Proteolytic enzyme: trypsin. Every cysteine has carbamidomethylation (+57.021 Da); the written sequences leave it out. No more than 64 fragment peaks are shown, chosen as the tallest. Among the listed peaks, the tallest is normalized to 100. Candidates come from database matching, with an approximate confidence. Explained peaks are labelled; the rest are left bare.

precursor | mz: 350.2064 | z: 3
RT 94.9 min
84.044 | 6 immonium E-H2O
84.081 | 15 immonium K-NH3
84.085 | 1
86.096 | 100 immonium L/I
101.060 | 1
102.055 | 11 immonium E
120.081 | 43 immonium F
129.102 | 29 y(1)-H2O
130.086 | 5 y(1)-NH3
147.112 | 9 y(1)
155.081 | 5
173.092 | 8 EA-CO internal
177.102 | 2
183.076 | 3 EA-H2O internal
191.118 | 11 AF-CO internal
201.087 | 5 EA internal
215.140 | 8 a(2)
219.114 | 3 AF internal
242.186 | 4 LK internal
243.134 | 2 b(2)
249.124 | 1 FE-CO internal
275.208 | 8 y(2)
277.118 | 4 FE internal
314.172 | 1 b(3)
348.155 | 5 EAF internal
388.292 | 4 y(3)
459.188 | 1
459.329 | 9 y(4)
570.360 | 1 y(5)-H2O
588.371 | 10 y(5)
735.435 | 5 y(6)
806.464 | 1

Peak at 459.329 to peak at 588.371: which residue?
The spacing comes out at 129.042. That corresponds to glutamate (E), residue mass 129.043.

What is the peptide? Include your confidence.
IEAFEALKK - 0.99

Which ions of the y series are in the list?
y1, y2, y3, y4, y5 and y6.

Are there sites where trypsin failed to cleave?
1 in total, after K8.

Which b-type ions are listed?
b2 and b3.

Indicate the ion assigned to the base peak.
Ion immonium L/I is the peak at m/z 86.096: the immonium ion of leucine or isoleucine.